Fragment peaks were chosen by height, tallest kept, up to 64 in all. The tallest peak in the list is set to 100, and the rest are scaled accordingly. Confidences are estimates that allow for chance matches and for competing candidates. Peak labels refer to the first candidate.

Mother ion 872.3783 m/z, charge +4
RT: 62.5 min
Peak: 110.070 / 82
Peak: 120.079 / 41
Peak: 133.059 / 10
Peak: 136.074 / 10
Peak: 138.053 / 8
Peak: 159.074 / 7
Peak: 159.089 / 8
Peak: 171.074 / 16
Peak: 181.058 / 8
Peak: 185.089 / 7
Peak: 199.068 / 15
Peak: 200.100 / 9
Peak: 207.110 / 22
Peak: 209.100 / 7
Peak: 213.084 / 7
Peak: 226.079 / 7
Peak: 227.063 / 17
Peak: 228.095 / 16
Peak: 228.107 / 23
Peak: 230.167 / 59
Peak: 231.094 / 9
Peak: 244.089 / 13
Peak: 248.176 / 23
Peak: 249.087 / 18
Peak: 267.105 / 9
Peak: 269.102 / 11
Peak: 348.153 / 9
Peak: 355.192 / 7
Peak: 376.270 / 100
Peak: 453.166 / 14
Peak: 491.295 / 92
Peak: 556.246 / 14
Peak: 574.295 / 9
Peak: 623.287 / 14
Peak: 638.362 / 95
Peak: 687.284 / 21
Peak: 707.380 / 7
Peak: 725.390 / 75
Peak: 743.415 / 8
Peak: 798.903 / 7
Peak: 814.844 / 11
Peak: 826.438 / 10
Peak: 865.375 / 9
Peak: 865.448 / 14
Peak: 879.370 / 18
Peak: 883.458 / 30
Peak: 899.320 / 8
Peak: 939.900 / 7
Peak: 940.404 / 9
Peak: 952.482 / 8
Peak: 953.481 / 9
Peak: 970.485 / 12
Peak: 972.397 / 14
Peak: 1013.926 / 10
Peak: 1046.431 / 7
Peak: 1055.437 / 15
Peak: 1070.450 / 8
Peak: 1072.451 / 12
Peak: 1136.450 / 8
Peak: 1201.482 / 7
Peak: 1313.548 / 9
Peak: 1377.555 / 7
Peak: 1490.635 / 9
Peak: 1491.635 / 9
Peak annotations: [(376.27, "y1 +K(+229.16)"), (491.30, "y2 +D"), (638.36, "y3 +F"), (725.39, "y4 +S"), (826.44, "y5 +T"), (883.46, "y6 +G"), (970.49, "y7 +S"), (249.09, "b2 +M(+15.99)T"), (348.15, "b3 +V"), (556.25, "b5 +AH"), (687.28, "b6 +M"), (1377.56, "b11"), (1490.64, "b12 +I"), (707.38, "y4-H2O"), (865.45, "y6-H2O"), (952.48, "y7-H2O"), (185.09, "b2-CH4SO"), (355.19, "b4-CH4SO"), (623.29, "b6-CH4SO"), (1313.55, "b11-CH4SO"), (159.07, "int GT"), (209.10, "int AH"), (213.08, "int TE-H2O"), (231.09, "int TE"), (244.09, "int DQ"), (267.11, "int HE"), (269.10, "int HM"), (453.17, "int HEAD"), (110.07, "immonium H"), (120.08, "immonium F"), (159.09, "immonium W"), (230.17, "cleaved tag"), (953.48, "y7-H2O isotope"), (1491.64, "b12 isotope")]
Candidate: M(+15.99)TVAHMWFDNQIHEADTTEDQSGTSFDK(+229.16) (probable, 90%)
Modifications: oxidation on M1 and a TMT 6/10/11-plex tag on K28; Chemical formula: C146[13C]4H221N38[15N]O53S2; Calculated mass: 3485.5343 Da; Intensity explained: 71%; Backbone bonds with an ion: 13 of 27; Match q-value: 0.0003; Protein match: Sodium/potassium-transporting ATPase subunit alpha-3 (Atp1a3, Q6PIC6); Location: 376-403; Species: Mus musculus; Precursor neutral mass: 3485.484 Da; Order not fixed by the main ion series: M1-T2, A4-H5, W7-Q11, H13-Q21

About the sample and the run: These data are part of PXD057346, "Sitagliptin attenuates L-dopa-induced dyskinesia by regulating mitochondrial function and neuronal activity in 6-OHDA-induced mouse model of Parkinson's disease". organism=Mus musculus. Recorded for this sample: run type: fraction series; material: striatum; mixed conditions: vehicle + L-dopa and sitagliptin + L-dopa; fraction: fraction 07. Digested with trypsin. MS/MS on Orbitrap Exploris 240, fragmentation by HCD.